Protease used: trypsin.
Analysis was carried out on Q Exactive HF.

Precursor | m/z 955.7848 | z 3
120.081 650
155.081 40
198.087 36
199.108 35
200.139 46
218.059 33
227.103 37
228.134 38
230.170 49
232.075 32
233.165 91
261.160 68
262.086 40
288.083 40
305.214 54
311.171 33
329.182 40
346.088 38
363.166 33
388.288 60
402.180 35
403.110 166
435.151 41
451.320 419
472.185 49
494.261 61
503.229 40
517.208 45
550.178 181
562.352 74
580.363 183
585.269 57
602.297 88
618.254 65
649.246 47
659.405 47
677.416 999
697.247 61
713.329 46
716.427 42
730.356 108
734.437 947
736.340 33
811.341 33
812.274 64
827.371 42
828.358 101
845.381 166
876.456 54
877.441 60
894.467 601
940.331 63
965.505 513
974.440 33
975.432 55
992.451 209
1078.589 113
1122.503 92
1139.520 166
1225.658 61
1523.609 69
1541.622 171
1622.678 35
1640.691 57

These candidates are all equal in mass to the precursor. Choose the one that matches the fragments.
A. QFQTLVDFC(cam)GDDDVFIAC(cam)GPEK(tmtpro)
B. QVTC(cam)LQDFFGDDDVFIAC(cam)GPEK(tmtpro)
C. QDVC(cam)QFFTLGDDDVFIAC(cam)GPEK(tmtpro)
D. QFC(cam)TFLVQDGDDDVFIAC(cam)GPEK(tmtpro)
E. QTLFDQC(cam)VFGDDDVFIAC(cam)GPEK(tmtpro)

B

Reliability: secure, 99%
Fragment ions:
mz,ion
451.320,y1 +K(tmtpro)
580.363,y2 +E
677.416,y3 +P
734.437,y4 +G
894.467,y5 +C(cam)
965.505,y6 +A
1078.589,y7 +I
1225.658,y8 +F
228.134,b2 +QV
329.182,b3 +T
602.297,b5 +C(cam)L
730.356,b6 +Q
845.381,b7 +D
992.451,b8 +F
1139.520,b9 +F
1541.622,b13
1640.691,b14 +V
562.352,y2-H2O
659.405,y3-H2O
716.427,y4-H2O
876.456,y5-H2O
877.441,y5-NH3
311.171,b3-H2O
472.185,b4-NH3
585.269,b5-NH3
713.329,b6-NH3
827.371,b7-H2O
828.358,b7-NH3
974.440,b8-H2O
975.432,b8-NH3
1122.503,b9-NH3
1523.609,b13-H2O
1622.678,b14-H2O
200.139,a2
155.081,int GP
199.108,int PE-CO
218.059,int C(cam)G
227.103,int PE
232.075,int AC(cam)
233.165,int FI-CO
261.160,int FI
262.086,int TC(cam)
288.083,int GDD
346.088,int DDD
402.180,int C(cam)LQ
403.110,int GDDD
435.151,int FGDD
503.229,int TC(cam)LQ
517.208,int C(cam)LQD
120.081,immonium F
305.214,whole tag